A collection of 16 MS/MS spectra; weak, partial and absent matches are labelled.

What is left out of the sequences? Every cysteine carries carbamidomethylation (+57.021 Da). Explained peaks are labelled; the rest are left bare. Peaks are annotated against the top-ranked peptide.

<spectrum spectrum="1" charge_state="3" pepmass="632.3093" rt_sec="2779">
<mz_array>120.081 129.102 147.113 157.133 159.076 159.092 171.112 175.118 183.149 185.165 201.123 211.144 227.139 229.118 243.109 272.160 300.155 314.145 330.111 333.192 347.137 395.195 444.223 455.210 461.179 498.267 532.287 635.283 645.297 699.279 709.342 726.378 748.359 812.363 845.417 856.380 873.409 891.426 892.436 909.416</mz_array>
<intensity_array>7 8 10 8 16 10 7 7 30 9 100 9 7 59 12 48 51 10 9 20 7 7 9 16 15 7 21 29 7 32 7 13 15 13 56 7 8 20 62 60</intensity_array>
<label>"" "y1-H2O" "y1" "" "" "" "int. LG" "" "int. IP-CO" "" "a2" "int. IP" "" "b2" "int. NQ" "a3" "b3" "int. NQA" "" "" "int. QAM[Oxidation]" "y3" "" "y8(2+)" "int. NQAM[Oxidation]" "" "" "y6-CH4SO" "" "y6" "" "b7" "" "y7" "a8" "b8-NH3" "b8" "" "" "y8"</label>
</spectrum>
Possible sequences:
1) DLALNQAM[Oxidation]IPLGSCTM[Oxidation]K 0.99
Elemental formula: C78H135N21O27S3 | Matched intensity: 72% | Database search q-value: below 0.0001 | Order not shown by the fragments: D1-L2, L4-A7, G12-C14, T15-M16

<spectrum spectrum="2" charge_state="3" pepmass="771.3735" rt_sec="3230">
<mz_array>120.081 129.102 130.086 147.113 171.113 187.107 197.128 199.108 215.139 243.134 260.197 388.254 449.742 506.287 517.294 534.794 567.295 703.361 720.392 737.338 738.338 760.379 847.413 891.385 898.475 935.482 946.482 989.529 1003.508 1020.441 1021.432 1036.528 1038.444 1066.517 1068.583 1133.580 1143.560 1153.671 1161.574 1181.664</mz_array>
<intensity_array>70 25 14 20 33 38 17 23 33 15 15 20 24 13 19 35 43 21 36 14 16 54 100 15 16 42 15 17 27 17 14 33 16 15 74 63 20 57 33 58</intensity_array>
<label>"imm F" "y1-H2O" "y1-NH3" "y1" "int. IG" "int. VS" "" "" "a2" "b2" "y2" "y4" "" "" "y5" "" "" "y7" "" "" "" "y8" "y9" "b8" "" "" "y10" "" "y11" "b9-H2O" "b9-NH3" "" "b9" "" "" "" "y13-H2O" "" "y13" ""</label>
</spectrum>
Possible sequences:
1) ELSDQGFNFIGTGVSGGEEGALK 0.99
Elemental formula: C100H154N26O37 | Matched intensity: 52% | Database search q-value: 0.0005 | Order not shown by the fragments: E1-L2, S3-N8, G11-T12, G17-E18, G20-A21

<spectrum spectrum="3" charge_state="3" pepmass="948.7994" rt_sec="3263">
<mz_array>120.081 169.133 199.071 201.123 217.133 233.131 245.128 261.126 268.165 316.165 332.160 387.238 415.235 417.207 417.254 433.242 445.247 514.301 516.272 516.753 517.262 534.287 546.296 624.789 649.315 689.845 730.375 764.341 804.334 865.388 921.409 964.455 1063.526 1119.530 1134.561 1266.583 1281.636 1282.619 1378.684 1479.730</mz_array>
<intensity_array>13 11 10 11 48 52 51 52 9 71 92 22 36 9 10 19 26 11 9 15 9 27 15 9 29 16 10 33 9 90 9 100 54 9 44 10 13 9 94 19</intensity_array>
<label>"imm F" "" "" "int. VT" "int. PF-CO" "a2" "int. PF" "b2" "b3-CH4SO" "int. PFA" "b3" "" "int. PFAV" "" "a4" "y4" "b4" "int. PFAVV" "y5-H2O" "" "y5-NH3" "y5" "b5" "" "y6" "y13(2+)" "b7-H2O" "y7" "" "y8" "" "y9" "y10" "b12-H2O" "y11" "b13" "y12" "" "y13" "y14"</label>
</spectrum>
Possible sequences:
1) M[Oxidation]IAITTTSGTGSEVTPFAVVTDDTTGQK 0.99
Elemental formula: C120H198N30O47S | Matched intensity: 91% | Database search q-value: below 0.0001 | Order not shown by the fragments: M1-I2, T6-E13, T25-K28

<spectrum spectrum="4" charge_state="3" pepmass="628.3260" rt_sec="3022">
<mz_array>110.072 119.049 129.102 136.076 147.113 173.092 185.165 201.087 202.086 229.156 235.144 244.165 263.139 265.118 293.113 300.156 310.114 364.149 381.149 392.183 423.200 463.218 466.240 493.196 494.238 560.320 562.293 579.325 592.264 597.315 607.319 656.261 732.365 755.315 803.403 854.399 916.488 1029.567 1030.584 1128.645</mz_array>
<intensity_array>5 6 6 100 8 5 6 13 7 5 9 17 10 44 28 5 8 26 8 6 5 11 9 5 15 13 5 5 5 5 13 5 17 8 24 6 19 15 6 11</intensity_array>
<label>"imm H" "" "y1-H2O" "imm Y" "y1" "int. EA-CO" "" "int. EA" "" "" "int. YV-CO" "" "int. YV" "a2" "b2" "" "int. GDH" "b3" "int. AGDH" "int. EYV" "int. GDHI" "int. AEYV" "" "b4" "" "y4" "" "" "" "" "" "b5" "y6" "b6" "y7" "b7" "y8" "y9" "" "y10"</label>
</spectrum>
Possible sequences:
1) YEAEYVVILAGDHIYK 0.99
Elemental formula: C89H131N19O26 | Matched intensity: 79% | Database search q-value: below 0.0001 | Order not shown by the fragments: Y1-E2, G11-D12, H13-Y15

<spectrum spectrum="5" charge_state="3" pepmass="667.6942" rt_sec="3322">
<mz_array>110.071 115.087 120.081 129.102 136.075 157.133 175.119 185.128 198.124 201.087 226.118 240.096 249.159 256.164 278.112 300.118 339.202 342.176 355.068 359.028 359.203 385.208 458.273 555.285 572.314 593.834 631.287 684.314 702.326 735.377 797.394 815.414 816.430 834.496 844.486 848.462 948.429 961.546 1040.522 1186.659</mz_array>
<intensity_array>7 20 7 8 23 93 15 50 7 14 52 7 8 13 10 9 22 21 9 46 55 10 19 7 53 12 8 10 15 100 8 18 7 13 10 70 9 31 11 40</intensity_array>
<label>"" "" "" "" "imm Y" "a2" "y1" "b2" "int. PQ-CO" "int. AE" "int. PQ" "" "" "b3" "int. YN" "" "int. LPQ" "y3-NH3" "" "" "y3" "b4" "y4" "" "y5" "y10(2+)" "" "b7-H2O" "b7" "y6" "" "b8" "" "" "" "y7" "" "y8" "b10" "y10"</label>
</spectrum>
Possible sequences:
1) AIAESTELPQILYNVPSR 0.99
Elemental formula: C89H145N23O29 | Matched intensity: 81% | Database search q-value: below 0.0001 | Order not shown by the fragments: A1-I2, S5-E7, P9-Q10, P16-S17

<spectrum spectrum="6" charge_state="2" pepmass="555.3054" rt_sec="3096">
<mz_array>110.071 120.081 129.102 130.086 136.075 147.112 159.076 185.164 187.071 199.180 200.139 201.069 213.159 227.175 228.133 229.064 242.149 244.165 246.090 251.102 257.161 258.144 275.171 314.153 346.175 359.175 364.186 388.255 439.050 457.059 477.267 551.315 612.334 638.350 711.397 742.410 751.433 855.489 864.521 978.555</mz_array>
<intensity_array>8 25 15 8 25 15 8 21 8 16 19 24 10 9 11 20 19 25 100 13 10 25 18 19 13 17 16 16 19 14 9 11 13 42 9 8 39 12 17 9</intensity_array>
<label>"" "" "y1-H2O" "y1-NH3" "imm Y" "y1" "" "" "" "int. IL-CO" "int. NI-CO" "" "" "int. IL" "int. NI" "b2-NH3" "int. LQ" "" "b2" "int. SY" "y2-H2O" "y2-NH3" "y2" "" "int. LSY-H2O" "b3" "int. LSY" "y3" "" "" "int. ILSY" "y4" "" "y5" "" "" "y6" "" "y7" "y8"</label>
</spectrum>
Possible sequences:
1) MNILSYLQK 0.99
Elemental formula: C50H84N12O14S | Matched intensity: 70% | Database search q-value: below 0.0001 | Order not shown by the fragments: none

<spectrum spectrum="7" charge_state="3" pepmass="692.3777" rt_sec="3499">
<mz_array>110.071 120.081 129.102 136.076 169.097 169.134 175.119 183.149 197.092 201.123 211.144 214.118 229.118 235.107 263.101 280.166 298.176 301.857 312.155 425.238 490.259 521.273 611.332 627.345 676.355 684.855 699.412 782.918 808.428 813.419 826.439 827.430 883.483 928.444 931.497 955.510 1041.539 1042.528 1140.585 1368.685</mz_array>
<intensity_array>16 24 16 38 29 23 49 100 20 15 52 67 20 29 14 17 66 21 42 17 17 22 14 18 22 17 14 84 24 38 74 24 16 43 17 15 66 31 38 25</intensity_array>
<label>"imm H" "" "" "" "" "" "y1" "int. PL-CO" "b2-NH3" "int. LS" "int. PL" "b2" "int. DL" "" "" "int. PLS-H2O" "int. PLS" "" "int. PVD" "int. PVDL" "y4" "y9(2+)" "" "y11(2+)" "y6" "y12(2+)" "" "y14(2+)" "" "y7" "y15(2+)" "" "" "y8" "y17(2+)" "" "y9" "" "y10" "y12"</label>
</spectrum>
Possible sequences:
1) VNPLSPVDLVIDHSVTVDR 0.99
Elemental formula: C91H151N25O30 | Matched intensity: 74% | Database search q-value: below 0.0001 | Order not shown by the fragments: V1-N2, P3-L4, P6-V7, S14-V15, T16-D18

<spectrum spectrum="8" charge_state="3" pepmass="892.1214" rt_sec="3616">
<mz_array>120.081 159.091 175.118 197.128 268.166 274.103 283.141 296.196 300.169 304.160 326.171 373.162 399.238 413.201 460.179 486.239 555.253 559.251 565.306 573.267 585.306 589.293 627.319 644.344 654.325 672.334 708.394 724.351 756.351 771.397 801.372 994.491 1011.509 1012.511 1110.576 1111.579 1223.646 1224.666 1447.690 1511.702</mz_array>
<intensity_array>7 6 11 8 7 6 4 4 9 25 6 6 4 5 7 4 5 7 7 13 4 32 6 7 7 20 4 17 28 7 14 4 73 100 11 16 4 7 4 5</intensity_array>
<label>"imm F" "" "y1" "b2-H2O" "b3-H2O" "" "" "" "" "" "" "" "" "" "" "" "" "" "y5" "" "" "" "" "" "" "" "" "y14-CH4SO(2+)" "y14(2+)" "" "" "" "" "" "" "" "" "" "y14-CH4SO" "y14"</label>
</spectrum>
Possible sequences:
1) ITAAPVVSPLDVPPFANSAM[Oxidation]DGYAVR 0.60

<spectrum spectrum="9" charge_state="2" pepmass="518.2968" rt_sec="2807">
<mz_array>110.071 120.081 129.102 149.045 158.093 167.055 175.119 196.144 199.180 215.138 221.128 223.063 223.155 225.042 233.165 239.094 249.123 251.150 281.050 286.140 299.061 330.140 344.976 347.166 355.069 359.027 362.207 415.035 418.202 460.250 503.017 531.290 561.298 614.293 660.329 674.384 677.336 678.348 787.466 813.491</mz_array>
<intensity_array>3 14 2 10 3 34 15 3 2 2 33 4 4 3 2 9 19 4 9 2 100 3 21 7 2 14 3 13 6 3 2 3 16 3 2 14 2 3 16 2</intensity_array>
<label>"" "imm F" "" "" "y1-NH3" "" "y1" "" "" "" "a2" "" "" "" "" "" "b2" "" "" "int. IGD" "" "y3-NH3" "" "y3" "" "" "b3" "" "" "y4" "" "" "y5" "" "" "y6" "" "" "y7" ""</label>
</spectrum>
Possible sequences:
1) TFLITIGDR 0.99
Elemental formula: C47H78N12O14 | Matched intensity: 36% | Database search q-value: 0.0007 | Order not shown by the fragments: T1-F2, G7-D8

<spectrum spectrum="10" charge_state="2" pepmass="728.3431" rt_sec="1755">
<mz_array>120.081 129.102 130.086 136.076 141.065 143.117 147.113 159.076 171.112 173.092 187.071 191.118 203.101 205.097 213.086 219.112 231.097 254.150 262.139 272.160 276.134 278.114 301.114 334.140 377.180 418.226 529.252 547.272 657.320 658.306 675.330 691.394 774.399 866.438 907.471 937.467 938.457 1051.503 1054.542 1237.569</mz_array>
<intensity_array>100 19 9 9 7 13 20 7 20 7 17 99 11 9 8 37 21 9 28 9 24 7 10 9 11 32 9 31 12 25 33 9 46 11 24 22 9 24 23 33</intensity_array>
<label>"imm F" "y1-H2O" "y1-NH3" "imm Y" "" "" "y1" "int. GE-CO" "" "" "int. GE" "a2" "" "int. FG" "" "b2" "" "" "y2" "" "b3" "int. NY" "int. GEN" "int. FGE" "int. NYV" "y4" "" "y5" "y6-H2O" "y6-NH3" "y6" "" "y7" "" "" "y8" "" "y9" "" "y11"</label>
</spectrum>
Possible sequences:
1) AFGENYVQEGVDK 0.99
Elemental formula: C64H94N16O23 | Matched intensity: 78% | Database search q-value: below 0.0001 | Order not shown by the fragments: A1-F2, G10-V11

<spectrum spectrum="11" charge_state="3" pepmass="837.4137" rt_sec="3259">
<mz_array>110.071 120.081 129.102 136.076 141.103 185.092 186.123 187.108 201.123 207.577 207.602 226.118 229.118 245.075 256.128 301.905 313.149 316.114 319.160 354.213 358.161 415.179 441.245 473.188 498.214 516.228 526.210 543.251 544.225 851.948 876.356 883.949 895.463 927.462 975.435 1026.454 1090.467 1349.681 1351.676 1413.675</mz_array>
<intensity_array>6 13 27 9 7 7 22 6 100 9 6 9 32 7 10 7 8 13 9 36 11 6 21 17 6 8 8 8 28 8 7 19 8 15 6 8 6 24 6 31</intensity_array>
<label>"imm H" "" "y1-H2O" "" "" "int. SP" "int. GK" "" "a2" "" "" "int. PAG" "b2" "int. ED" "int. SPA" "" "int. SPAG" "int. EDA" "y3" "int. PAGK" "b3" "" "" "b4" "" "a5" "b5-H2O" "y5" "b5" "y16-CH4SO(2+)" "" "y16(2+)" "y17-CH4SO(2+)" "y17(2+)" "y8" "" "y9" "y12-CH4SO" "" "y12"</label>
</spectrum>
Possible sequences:
1) DIEDALSPAGKPLLDVWM[Oxidation]SHGDK 0.50
2) DIEDAISPAGKPLLDVWM[Oxidation]SHGDK 0.50
Leucine and isoleucine cannot be told apart here.

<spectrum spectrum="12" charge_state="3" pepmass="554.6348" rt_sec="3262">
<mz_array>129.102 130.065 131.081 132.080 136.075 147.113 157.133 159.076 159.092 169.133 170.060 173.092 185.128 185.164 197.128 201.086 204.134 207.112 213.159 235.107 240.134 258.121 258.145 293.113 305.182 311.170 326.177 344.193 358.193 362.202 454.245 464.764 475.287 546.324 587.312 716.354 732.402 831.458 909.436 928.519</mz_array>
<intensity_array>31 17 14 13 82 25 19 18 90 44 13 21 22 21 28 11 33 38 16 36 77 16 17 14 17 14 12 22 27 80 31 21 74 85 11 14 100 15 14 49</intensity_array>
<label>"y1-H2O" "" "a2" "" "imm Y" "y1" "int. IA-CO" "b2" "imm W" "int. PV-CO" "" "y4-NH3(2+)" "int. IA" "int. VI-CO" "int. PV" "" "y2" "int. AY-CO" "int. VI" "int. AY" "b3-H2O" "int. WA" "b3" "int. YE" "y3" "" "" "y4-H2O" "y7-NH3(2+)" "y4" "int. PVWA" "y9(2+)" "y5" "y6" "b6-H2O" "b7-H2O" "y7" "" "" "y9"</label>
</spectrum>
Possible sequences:
1) GTVIAYEPVWAIGTGK 0.99
Elemental formula: C78H120N18O22 | Matched intensity: 92% | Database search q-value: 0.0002 | Order not shown by the fragments: G1-T2, I4-E7, P8-V9

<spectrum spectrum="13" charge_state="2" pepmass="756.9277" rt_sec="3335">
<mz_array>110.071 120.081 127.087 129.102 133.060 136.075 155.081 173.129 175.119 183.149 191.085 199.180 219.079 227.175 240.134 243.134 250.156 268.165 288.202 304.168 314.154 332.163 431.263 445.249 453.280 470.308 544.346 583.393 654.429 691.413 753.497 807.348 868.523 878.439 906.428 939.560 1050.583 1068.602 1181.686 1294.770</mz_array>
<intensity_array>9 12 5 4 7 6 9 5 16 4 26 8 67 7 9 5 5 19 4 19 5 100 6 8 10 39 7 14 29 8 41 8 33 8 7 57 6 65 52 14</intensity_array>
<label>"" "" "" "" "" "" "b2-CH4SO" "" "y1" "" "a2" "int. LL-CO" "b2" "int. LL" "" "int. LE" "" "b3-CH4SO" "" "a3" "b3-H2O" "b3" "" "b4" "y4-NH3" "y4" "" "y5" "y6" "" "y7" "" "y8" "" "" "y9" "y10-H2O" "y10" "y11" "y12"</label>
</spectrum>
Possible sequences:
1) M[Oxidation]ALLEADVALPVVR 0.99
Elemental formula: C67H117N17O20S | Matched intensity: 85% | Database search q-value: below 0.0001 | Order not shown by the fragments: M1-A2, P11-V13

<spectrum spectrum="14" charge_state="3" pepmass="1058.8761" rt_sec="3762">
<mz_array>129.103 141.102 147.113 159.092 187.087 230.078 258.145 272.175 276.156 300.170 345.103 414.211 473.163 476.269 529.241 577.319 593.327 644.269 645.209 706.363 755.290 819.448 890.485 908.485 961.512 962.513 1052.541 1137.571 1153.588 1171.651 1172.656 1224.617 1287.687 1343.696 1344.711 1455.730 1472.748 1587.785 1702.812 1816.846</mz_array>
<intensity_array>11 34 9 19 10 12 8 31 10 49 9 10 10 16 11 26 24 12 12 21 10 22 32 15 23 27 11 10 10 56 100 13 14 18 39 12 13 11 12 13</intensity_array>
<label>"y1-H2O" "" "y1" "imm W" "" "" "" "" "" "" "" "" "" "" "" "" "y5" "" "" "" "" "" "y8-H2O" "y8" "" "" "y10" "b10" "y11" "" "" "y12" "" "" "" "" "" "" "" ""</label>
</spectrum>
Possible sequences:
1) VEARPEDIINWTDGAALVATGSPFAPVSYK 0.60

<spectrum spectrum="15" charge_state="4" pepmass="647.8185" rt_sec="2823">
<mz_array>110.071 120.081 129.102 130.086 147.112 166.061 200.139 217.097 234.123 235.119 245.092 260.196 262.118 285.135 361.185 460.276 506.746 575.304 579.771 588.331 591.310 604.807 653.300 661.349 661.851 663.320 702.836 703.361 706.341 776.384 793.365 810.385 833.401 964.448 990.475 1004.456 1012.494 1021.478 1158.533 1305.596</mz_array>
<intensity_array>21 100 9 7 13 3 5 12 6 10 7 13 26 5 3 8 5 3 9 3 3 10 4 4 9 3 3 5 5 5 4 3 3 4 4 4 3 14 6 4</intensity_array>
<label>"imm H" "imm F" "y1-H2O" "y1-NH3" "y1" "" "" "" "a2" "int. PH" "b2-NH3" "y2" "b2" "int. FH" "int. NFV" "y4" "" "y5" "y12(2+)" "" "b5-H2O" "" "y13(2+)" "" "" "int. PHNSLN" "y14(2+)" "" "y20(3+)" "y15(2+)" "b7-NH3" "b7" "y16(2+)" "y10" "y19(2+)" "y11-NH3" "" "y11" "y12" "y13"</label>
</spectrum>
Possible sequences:
1) FNLPHNSLNFVFHGGSGSTDAEIK 0.99
Elemental formula: C116H170N32O36 | Matched intensity: 84% | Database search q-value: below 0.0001 | Order not shown by the fragments: F1-N2, L3-P4, N6-S7, G15-T19, A21-E22

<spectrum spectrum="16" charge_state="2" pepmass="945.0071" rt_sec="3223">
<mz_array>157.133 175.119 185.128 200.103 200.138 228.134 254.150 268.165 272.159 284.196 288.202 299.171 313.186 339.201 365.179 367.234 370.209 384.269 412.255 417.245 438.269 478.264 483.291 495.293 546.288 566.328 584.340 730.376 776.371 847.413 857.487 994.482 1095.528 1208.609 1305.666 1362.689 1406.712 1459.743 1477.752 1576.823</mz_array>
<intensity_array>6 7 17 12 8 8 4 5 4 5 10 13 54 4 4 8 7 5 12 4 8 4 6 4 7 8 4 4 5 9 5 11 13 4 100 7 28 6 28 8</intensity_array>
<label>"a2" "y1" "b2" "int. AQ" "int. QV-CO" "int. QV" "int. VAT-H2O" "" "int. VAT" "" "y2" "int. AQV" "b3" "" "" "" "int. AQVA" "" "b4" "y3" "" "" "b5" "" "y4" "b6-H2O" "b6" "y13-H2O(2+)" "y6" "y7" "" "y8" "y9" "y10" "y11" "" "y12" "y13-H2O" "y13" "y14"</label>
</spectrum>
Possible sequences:
1) LAQVATPLTFATEEEIR 0.99
Elemental formula: C84H137N21O28 | Matched intensity: 88% | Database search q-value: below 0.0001 | Order not shown by the fragments: L1-A2, T12-E13

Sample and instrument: The sample was digested using trypsin. Instrument and fragmentation method: Q Exactive, HCD.